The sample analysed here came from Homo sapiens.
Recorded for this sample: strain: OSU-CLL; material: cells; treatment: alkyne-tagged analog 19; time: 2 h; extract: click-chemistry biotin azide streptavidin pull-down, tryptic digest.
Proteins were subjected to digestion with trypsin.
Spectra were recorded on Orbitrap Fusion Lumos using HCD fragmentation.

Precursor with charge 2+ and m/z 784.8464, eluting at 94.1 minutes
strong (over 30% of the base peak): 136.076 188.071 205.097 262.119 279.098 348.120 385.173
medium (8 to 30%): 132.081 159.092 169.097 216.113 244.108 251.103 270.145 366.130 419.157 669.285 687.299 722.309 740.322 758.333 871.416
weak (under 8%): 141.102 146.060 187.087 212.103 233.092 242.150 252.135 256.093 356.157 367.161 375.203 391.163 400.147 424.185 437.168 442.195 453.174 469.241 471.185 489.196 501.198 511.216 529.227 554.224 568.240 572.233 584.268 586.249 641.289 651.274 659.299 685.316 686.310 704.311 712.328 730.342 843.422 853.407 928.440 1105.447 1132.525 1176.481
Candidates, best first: {"YDSAPATDGSGTALGW": 0.90}
Chemical formula: C68H97N17O26
Calculated mass: 1567.6791 Da
Mass error: -0.5 ppm
Explained intensity: 56%
Cleavages seen: 6 of 15
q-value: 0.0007
Annotated peaks: [(136.076, "Imm-Y"), (141.102, "int. AP-CO"), (159.092, "Imm-W"), (169.097, "int. AP"), (187.087, "y1-H2O"), (205.097, "y1"), (242.150, "int. ALG"), (244.108, "y2-H2O"), (251.103, "a2"), (252.135, "int. PAT-H2O"), (262.119, "y2"), (270.145, "int. PAT"), (279.098, "b2"), (348.120, "b3-H2O"), (366.130, "b3"), (375.203, "y3"), (385.173, "int. PATD"), (419.157, "b4-H2O"), (437.168, "b4"), (442.195, "int. PATDG"), (529.227, "int. PATDGS"), (1105.447, "b12-H2O"), (1132.525, "y12"), (1176.481, "b13-H2O")]